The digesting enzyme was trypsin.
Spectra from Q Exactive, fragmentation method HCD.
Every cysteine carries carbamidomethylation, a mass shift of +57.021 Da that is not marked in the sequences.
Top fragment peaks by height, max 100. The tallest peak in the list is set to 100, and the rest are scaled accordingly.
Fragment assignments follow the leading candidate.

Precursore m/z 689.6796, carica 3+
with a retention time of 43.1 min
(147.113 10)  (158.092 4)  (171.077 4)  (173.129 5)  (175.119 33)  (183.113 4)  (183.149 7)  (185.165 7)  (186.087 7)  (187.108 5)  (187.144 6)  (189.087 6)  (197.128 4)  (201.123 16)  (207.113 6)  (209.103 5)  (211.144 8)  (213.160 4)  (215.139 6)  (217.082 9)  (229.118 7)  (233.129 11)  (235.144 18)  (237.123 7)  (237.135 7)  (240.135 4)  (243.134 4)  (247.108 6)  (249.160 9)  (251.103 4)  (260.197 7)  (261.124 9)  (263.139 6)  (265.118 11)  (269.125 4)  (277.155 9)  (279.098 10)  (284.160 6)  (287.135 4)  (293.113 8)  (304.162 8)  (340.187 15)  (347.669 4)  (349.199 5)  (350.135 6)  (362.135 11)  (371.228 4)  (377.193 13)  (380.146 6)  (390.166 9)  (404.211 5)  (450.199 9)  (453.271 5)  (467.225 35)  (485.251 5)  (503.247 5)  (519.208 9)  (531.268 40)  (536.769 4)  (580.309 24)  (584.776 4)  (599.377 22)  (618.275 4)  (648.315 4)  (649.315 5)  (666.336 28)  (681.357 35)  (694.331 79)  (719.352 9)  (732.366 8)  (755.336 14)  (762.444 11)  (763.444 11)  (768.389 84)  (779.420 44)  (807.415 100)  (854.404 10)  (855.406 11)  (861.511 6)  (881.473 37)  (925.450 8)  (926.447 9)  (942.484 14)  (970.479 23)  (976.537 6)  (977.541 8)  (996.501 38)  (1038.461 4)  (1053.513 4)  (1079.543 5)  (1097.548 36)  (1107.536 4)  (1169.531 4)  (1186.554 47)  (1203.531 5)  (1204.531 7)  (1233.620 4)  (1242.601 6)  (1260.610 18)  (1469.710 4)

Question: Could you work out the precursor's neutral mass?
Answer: 2066.017 Da, obtained as 3 × (m/z − 1.00728).

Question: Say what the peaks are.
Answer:
m/z 175.119: y1+
m/z 304.162: y2+
m/z 467.225: y3+
m/z 580.309: y4+
m/z 681.357: y5+
m/z 768.389: y6+
m/z 881.473: y7+
m/z 996.501: y8+
m/z 1097.548: y9+
m/z 1260.610: y10+
m/z 377.193: b3+
m/z 531.268: b5+
m/z 694.331: b6+
m/z 347.669: b6++
m/z 807.415: b7+
m/z 404.211: b7++
m/z 970.479: b8+
m/z 1186.554: b10+
m/z 158.092: y1-NH3+
m/z 287.135: y2-NH3+
m/z 450.199: y3-NH3+
m/z 1079.543: y9-H2O+
m/z 1242.601: y10-H2O+
m/z 1053.513: b9-H2O+
m/z 1169.531: b10-NH3+
m/z 584.776: b10-H2O++
m/z 1469.710: b13-H2O+
m/z 349.199: a3+
m/z 666.336: a6+
m/z 779.420: a7+
m/z 942.484: a8+
m/z 171.077: internal ST-H2O
m/z 173.129: internal LS-CO
m/z 183.113: internal LS-H2O
m/z 187.144: internal TI-CO
m/z 189.087: internal ST
m/z 197.128: internal TI-H2O
m/z 201.123: internal LS
m/z 215.139: internal TI
m/z 217.082: internal TD
m/z 229.118: internal DL
m/z 233.129: internal YP-CO
m/z 237.123: internal YT-CO
m/z 247.108: internal YT-H2O
m/z 249.160: internal YL-CO
m/z 261.124: internal YP
m/z 265.118: internal YT
m/z 277.155: internal YL
m/z 293.113: internal YE
m/z 362.135: internal YTD-H2O
m/z 380.146: internal YTD

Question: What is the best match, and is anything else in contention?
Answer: RGYPGYLYTDLSTIYER (confident)

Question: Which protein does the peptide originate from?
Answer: V-type ATP synthase beta chain (atpB, F4LR49, Tepidanaerobacter acetatoxydans), residues 271 to 287.

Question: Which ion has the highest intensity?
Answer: The signal at m/z 807.415 corresponds to b7+, namely the first 7 residues (RGYPGYL), charge 1+.

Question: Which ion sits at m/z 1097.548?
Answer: The peak at m/z 1097.548 belongs to y9+, i.e. the last 9 residues (TDLSTIYER), charge 1+.